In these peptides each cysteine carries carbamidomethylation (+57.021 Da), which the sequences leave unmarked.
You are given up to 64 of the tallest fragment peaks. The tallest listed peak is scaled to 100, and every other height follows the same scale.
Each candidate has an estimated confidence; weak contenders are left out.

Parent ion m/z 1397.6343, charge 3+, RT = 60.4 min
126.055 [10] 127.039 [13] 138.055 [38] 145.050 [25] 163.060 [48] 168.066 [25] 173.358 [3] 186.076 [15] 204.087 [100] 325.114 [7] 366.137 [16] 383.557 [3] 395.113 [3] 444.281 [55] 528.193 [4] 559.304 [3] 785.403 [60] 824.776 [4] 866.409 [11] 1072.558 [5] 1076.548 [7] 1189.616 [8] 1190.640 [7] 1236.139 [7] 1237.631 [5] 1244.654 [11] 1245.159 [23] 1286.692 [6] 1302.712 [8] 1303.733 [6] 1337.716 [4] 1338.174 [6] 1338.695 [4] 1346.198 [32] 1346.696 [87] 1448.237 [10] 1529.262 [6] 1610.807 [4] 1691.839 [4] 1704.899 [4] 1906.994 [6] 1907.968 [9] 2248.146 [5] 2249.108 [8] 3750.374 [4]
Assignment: GNVISSHGNPILLN[Glycan:HexNAc2Hex8]SSIPEDPSIK (highly likely, 90%)
Mass error: +0.7 ppm; Cleavages seen: 7 of 23; Organism: Homo sapiens; Neutral mass: 4189.881 Da; Order not fixed by the main ion series: G1-N9, P10-I11, S15-I17, P18-E19, P21-K24
Ion assignments:
138.055,ox HexNAc fragment
168.066,ox HexNAc-2H2O
186.076,ox HexNAc-H2O
204.087,ox HexNAc
366.137,ox HexHexNAc
444.281,y4
528.193,ox Hex2HexNAc
559.304,y5
785.403,y7
866.409,b9
1072.558,y10
1076.548,b11
1244.654,Y0(2+)
1245.159,Y0(2+) M+1
1302.712,b13
1346.198,Y1(2+)
1346.696,Y1(2+) M+1

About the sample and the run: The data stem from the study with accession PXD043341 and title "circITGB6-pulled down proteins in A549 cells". Organism(s): Homo sapiens. Sample details: strain: A549; material: cell lysate pull-down eluate. The protease used was trypsin. Run on Q Exactive, fragmented with HCD.